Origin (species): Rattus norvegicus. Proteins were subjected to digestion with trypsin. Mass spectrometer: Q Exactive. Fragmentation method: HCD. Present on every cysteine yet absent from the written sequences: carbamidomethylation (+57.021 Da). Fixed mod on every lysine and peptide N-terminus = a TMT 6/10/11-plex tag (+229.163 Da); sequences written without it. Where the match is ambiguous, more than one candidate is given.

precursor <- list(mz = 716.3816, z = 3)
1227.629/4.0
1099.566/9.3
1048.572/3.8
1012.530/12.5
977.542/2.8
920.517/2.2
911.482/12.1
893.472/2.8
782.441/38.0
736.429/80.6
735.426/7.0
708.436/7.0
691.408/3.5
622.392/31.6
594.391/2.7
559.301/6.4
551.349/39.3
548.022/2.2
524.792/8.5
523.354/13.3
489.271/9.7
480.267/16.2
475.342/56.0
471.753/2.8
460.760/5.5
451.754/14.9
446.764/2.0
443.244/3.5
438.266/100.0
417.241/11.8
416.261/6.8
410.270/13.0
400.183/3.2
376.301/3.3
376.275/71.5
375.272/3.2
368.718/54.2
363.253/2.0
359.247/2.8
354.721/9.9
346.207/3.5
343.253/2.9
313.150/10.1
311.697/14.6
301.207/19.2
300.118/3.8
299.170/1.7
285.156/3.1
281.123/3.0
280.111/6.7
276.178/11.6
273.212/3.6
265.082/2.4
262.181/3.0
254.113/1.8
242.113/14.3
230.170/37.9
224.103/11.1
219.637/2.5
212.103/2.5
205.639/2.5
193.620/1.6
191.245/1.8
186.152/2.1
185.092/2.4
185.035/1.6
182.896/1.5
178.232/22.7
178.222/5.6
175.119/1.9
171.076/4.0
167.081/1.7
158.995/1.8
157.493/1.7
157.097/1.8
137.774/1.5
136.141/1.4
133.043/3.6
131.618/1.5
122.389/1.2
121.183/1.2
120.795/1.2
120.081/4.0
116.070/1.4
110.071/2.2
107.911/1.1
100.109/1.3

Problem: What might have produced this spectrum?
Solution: AHIANPSGASTECFVK
Probability: 99%
Next best: none

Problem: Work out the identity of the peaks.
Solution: 438.27 b2, 736.43 b5, 376.28 y1, 475.34 y2, 368.72 b5++, 551.35 b3, 782.44 y4, 230.17 intact tag, 622.39 b4, 301.21 b1, 480.27 b8-H2O++, 451.75 b7-H2O++, 311.70 b4++, 242.11 internal PSG, 523.35 a3, 410.27 a2, 1012.53 y6, 911.48 y5, 417.24 b6++, 276.18 b3++, 224.10 internal PSG-H2O, 313.15 internal PSGA, 489.27 b8++, 1099.57 y7, 524.79 b9++, 708.44 a5, 559.30 b10-H2O++, 460.76 b7++, 1227.63 y9, 120.08 Imm-F, 1048.57 b9, 133.04 Imm-C(cam), 273.21 a1, 400.18 internal PSGAS, 977.54 b8, 893.47 y5-H2O, 359.25 y1-NH3, 594.39 a4, 212.10 internal NP, 219.64 b2++, 185.09 internal PS, 920.52 b7, 110.07 Imm-H, 157.10 internal PS-CO, 299.17 internal IAN, 167.08 internal PS-H2O

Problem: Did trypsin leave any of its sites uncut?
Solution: Count: 0.

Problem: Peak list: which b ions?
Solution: b1, b2, b3, b4, b5, b6, b7, b8 and b9.

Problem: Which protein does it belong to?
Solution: Filamin B (Flnb, A0A0G2JXT8), residues 1268 to 1283.

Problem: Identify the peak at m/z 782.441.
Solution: The peak at m/z 782.441 is y4: the last 4 residues (CFVK), charge 1+.